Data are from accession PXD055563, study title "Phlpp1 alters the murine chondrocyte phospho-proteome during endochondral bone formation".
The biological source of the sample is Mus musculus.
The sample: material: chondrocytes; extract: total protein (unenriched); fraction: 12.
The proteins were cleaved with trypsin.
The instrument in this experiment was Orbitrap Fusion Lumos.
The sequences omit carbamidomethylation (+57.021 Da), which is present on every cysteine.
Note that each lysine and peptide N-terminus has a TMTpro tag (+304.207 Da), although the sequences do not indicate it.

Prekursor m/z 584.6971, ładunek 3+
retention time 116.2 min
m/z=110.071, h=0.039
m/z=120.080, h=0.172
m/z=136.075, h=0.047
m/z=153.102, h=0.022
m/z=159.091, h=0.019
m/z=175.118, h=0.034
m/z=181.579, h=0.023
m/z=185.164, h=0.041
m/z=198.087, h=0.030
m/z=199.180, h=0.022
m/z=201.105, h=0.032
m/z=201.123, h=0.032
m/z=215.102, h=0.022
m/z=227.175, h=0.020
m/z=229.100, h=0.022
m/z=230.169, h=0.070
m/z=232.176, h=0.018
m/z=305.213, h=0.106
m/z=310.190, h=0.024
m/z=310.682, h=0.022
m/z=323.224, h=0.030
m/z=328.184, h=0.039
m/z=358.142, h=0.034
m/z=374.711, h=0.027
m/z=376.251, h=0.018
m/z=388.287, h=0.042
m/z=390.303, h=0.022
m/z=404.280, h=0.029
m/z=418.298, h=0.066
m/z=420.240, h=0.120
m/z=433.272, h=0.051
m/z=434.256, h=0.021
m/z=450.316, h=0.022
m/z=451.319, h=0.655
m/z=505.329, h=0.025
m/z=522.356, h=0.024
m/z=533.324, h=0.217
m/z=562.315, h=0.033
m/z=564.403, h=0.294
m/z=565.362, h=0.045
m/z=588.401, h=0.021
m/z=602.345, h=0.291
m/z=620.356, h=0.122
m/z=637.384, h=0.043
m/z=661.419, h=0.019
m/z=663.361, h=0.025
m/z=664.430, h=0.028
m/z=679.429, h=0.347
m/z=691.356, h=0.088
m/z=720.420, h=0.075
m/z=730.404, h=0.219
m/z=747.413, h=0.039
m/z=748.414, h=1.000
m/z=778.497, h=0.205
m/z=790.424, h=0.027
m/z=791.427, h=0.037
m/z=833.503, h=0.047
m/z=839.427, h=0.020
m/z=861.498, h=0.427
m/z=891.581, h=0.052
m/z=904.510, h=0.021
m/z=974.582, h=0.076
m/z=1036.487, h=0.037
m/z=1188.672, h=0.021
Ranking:
* DLSQILVDIK (uncertain, 50%)
* DISQILVDIK (uncertain, 50%)
Mass alone cannot separate the I and L versions.
Observed mass: 1751.069 Da
What each peak is, taking the likeliest candidate: 451.319 y1, 564.403 y2, 679.429 y3, 778.497 y4, 891.581 y5, 420.240 b1, 533.324 b2, 620.356 b3, 748.414 b4, 861.498 b5, 974.582 b6, 1188.672 b8, 661.419 y3-H2O, 602.345 b3-H2O, 730.404 b4-H2O, 505.329 a2, 720.420 a4, 833.503 a5, 199.180 IL-CO internal, 201.123 LS internal, 215.102 VD internal, 227.175 IL internal, 328.184 LVD internal, 305.213 whole tag